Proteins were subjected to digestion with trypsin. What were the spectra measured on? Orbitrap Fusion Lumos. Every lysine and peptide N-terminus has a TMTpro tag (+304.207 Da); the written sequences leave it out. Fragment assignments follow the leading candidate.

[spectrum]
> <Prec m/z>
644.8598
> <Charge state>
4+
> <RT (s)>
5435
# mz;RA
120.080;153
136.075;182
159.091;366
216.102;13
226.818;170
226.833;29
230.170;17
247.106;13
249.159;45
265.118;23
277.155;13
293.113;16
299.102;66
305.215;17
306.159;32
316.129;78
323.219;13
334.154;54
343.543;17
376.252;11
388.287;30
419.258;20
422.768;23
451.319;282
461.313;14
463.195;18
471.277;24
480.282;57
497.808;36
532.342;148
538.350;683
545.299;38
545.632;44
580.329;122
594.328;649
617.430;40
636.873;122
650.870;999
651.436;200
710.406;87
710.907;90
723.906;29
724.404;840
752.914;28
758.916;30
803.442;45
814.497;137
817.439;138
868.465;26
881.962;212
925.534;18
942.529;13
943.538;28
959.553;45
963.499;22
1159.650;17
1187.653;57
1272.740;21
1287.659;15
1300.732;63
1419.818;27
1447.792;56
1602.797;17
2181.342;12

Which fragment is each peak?
Imm-F (120.08); Imm-Y (136.08); Imm-W (159.09); internal YL-CO (249.16); internal EY-CO (265.12); internal YL (277.16); internal EY (293.11); whole tag (305.22); internal FW-CO (306.16); internal WE (316.13); internal FW (334.15); y(1) (451.32); b(1) (461.31); internal FWE (463.20); b(7)-H2O²⁺ (471.28); b(7)²⁺ (480.28); y(2) (538.35); b(9)²⁺ (594.33); b(10)²⁺ (650.87); y(3) (651.44); b(11)²⁺ (724.40); y(4) (814.50); b(12)²⁺ (817.44); b(13)²⁺ (881.96); y(5)-H2O (925.53); b(7)-NH3 (942.53); y(5) (943.54); b(7) (959.55); b(14)²⁺ (963.50); a(9) (1159.65); b(9) (1187.65); a(10) (1272.74); b(10) (1300.73); b(11) (1447.79)

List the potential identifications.
RPGTGVSPMLFWEYLSK
Estimated probability: 99%

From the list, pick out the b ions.
b1, b7, b9, b10, b11, b12, b13 and b14.

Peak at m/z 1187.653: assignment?
mz=1187.653; ion=b(9); description=the first 9 residues (RPGTGVSPM), charge 1+